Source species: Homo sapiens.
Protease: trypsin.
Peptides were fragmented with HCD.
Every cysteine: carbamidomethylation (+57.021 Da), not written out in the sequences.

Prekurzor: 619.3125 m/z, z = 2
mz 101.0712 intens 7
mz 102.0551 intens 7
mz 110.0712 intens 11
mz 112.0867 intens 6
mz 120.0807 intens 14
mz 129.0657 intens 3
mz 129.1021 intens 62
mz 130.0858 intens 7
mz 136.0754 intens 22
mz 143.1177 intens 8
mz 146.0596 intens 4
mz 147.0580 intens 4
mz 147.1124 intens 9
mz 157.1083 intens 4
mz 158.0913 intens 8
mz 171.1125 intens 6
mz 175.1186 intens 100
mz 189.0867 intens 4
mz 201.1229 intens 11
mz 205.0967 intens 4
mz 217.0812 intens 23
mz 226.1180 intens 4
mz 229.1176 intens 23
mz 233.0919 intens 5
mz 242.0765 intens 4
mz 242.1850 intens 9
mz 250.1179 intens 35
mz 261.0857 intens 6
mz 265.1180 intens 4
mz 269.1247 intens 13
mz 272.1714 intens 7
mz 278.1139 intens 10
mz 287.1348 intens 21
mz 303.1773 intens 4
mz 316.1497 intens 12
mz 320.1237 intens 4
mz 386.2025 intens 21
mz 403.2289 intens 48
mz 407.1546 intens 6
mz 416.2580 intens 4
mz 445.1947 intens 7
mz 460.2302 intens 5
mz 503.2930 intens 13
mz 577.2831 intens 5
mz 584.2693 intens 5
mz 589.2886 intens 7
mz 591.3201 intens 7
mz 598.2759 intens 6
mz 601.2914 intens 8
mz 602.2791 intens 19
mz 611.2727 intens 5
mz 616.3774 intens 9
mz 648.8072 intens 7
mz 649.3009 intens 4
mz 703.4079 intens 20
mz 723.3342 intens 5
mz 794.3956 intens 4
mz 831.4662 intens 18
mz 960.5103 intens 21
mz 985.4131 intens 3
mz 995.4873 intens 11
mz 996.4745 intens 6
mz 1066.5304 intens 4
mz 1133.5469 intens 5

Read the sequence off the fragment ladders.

The precursor, m/z 619.3125 with charge state 2+, has neutral mass 1236.610 Da.

y ions in order from the C-terminus, measured from water plus a proton (19.018):
y1 175.1186: +156.1008 = R
y2 303.1773: +128.0587 = Q
y3 416.2580: +113.0807 = L/I
y4 503.2930: +87.0350 = S
y5 616.3774: +113.0844 = L/I
y6 703.4079: +87.0305 = S
y7 831.4662: +128.0583 = Q
y8 960.5103: +129.0441 = E
What remains between the final y ion and the whole peptide (MH+)? 277.11 = tentatively N + Y, order unknown

b ions, from the N-terminus, starting at a proton (1.007):
b2 278.1139: +277.1066 = tentatively N + Y, order unknown
b3 407.1546: +129.0407 = E

Combined: [277.1066 Da]EQSLSLQR. These steps give only the mass of each gap. I and L are not distinguished.

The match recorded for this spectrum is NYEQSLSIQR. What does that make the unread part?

NY accounts for the 277.1066 gap (calc. 277.106).
Its calculated mass is 1236.610 Da, and the precursor gives 1236.610.

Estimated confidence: almost certain, 99%
Annotated peaks:
175.1186  y(1)
303.1773  y(2)
416.2580  y(3)
503.2930  y(4)
616.3774  y(5)
703.4079  y(6)
831.4662  y(7)
960.5103  y(8)
278.1139  b(2)
407.1546  b(3)
157.1083  y(1)-H2O
158.0913  y(1)-NH3
261.0857  b(2)-NH3
250.1179  a(2)
101.0712  Imm-Q
102.0551  Imm-E
112.0867  Imm-R-NH3
136.0754  Imm-Y